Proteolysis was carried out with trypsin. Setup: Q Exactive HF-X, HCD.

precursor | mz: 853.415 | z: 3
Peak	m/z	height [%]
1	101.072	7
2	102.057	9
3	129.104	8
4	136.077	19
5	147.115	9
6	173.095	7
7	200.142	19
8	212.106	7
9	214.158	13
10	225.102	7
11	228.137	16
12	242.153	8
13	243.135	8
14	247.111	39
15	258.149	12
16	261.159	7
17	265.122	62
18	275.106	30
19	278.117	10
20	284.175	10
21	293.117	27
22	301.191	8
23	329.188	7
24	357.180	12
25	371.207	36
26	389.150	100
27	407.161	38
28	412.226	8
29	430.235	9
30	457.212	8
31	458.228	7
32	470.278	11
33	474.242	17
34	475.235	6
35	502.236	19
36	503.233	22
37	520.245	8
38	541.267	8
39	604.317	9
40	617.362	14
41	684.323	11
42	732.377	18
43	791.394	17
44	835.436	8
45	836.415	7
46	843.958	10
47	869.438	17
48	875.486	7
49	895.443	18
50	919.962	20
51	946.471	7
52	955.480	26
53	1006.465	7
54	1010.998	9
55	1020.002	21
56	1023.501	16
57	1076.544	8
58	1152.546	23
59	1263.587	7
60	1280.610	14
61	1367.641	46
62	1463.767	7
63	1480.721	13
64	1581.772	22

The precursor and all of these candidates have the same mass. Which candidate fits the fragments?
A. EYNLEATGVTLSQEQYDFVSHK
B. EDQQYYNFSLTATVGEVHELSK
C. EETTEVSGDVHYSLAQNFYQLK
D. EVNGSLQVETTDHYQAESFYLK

Answer A: EYNLEATGVTLSQEQYDFVSHK. b and y ions with a match: 22 for A, 1 for B, 1 for C and 2 for D.

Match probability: 99%
Assigned peaks:
b3-H2O 389.150
a2 265.122
y11 1367.641
b3 407.161
y3 371.207
b2-H2O 275.106
b2 293.117
y17++ 955.480
y9 1152.546
y13 1581.772
y18++ 1020.002
y16++ 919.962
NL-CO internal 200.142
b4-H2O 502.236
imm. Y 136.077
y6 732.377
y7 895.443
y15++ 869.438
y13++ 791.394
NL internal 228.137
y8 1023.501
y10 1280.610
y12 1480.721
NLE internal 357.180
TGV internal 258.149
y4 470.278
y11++ 684.323
y2 284.175
YN internal 278.117
y18-H2O++ 1010.998
y1 147.115
TLSQ internal 430.235
a1 102.057
LE internal 243.135
b4 520.245
y1-H2O 129.104
y19++ 1076.544
y10-NH3 1263.587
LSQE internal 458.228
AT internal 173.095
LSQ internal 329.188
y17-H2O++ 946.471
SH internal 225.102
imm. Q 101.072